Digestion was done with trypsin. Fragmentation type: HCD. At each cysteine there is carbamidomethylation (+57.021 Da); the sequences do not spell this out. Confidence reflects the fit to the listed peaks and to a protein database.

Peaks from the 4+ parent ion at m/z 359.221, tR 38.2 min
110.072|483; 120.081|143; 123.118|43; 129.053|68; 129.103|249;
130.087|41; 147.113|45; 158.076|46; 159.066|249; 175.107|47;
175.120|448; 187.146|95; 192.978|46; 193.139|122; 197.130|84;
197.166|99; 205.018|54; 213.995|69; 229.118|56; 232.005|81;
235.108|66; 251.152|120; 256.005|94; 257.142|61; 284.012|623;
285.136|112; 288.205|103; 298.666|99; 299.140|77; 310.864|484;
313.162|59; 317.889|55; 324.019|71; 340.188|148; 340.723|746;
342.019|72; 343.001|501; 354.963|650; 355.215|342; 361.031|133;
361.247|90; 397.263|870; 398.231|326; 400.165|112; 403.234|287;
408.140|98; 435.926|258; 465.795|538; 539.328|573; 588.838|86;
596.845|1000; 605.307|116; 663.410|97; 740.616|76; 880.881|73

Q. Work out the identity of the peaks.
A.
| m/z | ion |
|---|---|
| 110.072 | imm(H) |
| 120.081 | imm(F) |
| 175.120 | y1 |
| 229.118 | internal ID |
| 251.152 | internal HL |
| 257.142 | internal FH-CO |
| 285.136 | internal FH |
| 310.864 | y7^3 |
| 340.188 | b3-NH3 |
| 340.723 | y5^2 |
| 354.963 | parent-NH3^4 |
| 355.215 | parent-NH3^4 13C |
| 397.263 | y6^2 |
| 398.231 | y9^3 |
| 400.165 | internal DFH |
| 435.926 | y10^3 |
| 465.795 | y7^2 |
| 539.328 | y8^2 |
| 596.845 | y9^2 |
| 663.410 | y5-NH3 |

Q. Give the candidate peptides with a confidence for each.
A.
  KIDFHLHVLRR (99%)

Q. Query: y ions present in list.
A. y1, y5, y6, y7, y8, y9 and y10.

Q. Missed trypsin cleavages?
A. 2, after K1 and R10.